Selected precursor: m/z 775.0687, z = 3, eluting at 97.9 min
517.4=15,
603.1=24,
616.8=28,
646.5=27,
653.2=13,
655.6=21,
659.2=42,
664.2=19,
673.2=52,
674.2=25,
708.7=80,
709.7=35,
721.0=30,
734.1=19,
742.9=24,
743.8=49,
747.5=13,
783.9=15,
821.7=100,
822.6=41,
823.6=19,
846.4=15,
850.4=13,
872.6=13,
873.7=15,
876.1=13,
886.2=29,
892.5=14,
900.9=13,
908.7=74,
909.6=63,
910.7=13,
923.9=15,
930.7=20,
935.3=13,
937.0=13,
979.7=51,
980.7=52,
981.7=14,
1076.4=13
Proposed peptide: LRPYGDAVGSTGGIASGPITFMR, 60%
Matched peaks:
y(7)+: 821.7
y(8)+: 908.7
y(9)+: 979.7
b(8)+: 872.6
b(14)++: 673.2
b(15)++: 708.7
y(6)-NH3+: 747.5
b(14)-H2O++: 664.2
y(7)+ isotope: 822.6

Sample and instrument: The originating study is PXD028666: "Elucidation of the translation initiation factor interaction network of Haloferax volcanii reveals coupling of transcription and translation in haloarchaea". The sample under study is from Haloferax volcanii. Sample conditions: material: cytoplasmic extract, nickel affinity eluate; extract: His6-tag co-affinity isolation, tryptic digest. Proteins were cut into peptides with trypsin. The fragmentation method was CID, and the measurements were made on LTQ Orbitrap Velos. Fragments were measured at unit resolution, so match them within 0.5 m/z.